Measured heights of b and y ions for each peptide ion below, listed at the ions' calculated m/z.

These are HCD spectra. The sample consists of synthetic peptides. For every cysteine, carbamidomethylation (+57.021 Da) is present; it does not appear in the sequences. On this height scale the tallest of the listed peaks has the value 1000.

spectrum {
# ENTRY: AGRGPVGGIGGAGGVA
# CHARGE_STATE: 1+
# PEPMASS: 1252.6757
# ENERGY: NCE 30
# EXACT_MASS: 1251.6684
- 285.167 = 380 <b3>
- 342.188 = 160 <b4>
- 488.246 = 100 <y7>
- 538.310 = 130 <b6>
- 715.373 = 200 <y10>
- 822.458 = 150 <b10>
- 911.495 = 160 <y12>
- 968.516 = 360 <y13>
- 1124.617 = 140 <y14>
- 1163.628 = 250 <b15>
- 1181.639 = 1000 <y15>
}

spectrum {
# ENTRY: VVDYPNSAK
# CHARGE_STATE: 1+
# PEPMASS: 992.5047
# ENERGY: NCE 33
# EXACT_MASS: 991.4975
- 147.113 = 20 <y1>
- 199.144 = 70 <b2>
- 218.150 = 10 <y2>
- 305.182 = 120 <y3>
- 314.171 = 300 <b3>
- 419.225 = 50 <y4>
- 477.234 = 40 <b4>
- 516.278 = 1000 <y5>
- 574.287 = 10 <b5>
- 679.341 = 410 <y6>
- 775.362 = 20 <b7>
- 794.368 = 120 <y7>
- 846.399 = 20 <b8>
- 893.436 = 30 <y8>
}

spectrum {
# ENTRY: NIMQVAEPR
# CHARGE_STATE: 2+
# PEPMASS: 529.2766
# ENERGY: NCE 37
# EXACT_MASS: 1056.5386
- 175.119 = 130 <y1>
- 228.134 = 450 <b2>
- 272.172 = 970 <y2>
- 359.175 = 150 <b3>
- 401.214 = 50 <y3>
- 472.251 = 340 <y4>
- 487.233 = 10 <b4>
- 571.320 = 460 <y5>
- 699.378 = 470 <y6>
- 830.419 = 1000 <y7>
}

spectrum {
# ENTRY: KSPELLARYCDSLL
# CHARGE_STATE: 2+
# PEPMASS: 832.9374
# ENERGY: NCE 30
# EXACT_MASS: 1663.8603
- 132.102 = 170 <y1>
- 216.134 = 660 <b2>
- 245.186 = 319 <y2>
- 442.230 = 106 <b4>
- 555.314 = 149 <b5>
- 607.276 = 43 <y5>
- 609.819 = 106 <b10^2+>
- 667.332 = 404 <b11^2+>
- 668.398 = 85 <b6>
- 710.848 = 745 <b12^2+>
- 725.374 = 1000 <y12^2+>
- 739.435 = 85 <b7>
- 767.390 = 808 <b13^2+>
- 768.890 = 64 <y13^2+>
- 895.536 = 128 <b8>
- 926.440 = 277 <y7>
- 997.477 = 788 <y8>
- 1058.599 = 64 <b9>
- 1110.561 = 830 <y9>
- 1223.645 = 447 <y10>
- 1352.688 = 213 <y11>
- 1420.689 = 43 <b12>
- 1449.741 = 851 <y12>
- 1536.773 = 213 <y13>
}

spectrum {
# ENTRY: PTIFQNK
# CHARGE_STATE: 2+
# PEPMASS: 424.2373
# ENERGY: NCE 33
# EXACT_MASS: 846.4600
- 147.113 = 460 <y1>
- 199.108 = 580 <b2>
- 261.156 = 920 <y2>
- 312.192 = 140 <b3>
- 325.187 = 40 <y5^2+>
- 389.214 = 340 <y3>
- 459.260 = 90 <b4>
- 536.283 = 1000 <y4>
- 587.319 = 20 <b5>
- 649.367 = 570 <y5>
- 750.414 = 840 <y6>
}

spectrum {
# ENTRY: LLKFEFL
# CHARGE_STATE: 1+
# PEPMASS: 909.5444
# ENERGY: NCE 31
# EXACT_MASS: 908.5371
- 132.102 = 30 <y1>
- 227.175 = 180 <b2>
- 279.170 = 210 <y2>
- 355.270 = 260 <b3>
- 408.213 = 30 <y3>
- 502.339 = 1000 <b4>
- 555.281 = 50 <y4>
- 631.381 = 710 <b5>
- 683.376 = 570 <y5>
- 778.450 = 410 <b6>
- 796.460 = 110 <y6>
}

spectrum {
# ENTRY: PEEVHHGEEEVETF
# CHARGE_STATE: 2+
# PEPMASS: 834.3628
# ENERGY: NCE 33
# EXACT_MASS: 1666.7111
- 166.086 = 270 <y1>
- 227.103 = 130 <b2>
- 267.134 = 340 <y2>
- 356.145 = 140 <b3>
- 393.680 = 10 <b7^2+>
- 396.177 = 20 <y3>
- 455.214 = 60 <b4>
- 458.201 = 70 <b8^2+>
- 522.723 = 200 <b9^2+>
- 587.244 = 1000 <b10^2+>
- 592.273 = 120 <b5>
- 636.778 = 300 <b11^2+>
- 701.299 = 240 <b12^2+>
- 729.331 = 150 <b6>
- 751.823 = 50 <b13^2+>
- 786.353 = 40 <b7>
- 915.396 = 70 <b8>
- 1044.438 = 90 <b9>
- 1076.453 = 50 <y9>
- 1173.481 = 280 <b10>
- 1213.512 = 10 <y10>
- 1272.549 = 130 <b11>
- 1401.592 = 110 <b12>
}